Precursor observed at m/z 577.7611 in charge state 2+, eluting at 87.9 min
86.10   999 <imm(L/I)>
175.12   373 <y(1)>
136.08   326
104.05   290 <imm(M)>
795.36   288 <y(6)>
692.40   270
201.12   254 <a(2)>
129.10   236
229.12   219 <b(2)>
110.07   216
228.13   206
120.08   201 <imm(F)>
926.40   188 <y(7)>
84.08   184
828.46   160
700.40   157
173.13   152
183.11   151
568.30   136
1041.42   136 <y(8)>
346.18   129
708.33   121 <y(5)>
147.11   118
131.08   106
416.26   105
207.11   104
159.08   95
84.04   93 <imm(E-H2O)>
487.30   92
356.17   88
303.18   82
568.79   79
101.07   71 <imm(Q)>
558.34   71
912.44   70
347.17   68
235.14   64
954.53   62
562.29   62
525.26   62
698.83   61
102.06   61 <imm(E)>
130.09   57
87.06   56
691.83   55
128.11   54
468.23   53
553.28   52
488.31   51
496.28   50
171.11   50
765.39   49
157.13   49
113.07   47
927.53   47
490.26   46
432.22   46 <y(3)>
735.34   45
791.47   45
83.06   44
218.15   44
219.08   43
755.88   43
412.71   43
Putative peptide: LDMSEFQER, probability 0.99
PTMs: none; Elemental formula: C48H75N13O18S; Theoretical neutral mass: 1153.5074 Da; Observed mass: 1153.508 Da

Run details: The study covers Homo sapiens and Mus musculus. The protein sample was treated with trypsin for digestion. MS used: Q Exactive.